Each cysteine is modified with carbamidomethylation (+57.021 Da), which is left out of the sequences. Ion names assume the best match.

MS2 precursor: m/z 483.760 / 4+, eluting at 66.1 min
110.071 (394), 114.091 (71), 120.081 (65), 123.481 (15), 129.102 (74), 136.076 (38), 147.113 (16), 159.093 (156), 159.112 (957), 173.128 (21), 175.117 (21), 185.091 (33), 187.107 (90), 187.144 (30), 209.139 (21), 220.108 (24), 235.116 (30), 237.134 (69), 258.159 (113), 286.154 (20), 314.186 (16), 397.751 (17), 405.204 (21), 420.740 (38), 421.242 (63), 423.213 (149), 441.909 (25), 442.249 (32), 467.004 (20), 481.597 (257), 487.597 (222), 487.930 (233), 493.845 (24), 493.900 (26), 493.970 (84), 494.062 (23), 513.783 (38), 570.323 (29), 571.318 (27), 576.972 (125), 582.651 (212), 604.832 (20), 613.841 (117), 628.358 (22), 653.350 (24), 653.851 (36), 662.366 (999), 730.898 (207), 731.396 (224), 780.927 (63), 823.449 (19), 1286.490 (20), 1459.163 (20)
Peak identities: 175.117: y1; 314.186: y6^2; 420.740: y8^2; 513.783: y9^2; 570.323: y10^2; 613.841: y11^2; 662.366: y12^2; 441.909: y12^3; 730.898: y13^2; 487.597: y13^3; 582.651: y15^3; 187.107: b2; 653.350: b11^2; 823.449: y8-17; 604.832: y11-18^2; 653.851: y12-17^2; 159.112: a2; 185.091: int. PS; 209.139: int. VH-28; 235.116: int. HP; 237.134: int. VH; 258.159: int. VW-28; 286.154: int. VW; 423.213: int. WVH; 110.071: imm. H; 159.093: imm. W; 487.930: y13^3 M+1; 731.396: y13^2 M+1
Leading candidate: SVWVHPSLWGRPQGLGR
Confidence: probable, 90%
Mods: none
Share of listed intensity explained: 79%
Source protein: Stabilin-1 (STAB1, Q9NY15)
Taxon: Homo sapiens
Precursor neutral mass: 1931.011 Da
Order not fixed by the main ion series: S1-V2, W3-V4, G10-R11, P12-G16

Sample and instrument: Sample: Homo sapiens. The study asks which proteins released by acute myeloid leukemia blasts, either as soluble secreted factors or in extracellular vesicles such as exosomes, might mediate apoptosis resistance as measured by the Anti-Apoptotic Index. This part holds 10 runs in two series (A and B, five each). The sample: clinical group: acute myeloid leukemia; method: Q Exactive LC-MS/MS. Protease for the digest: trypsin. The technique used to fragment the peptides was HCD.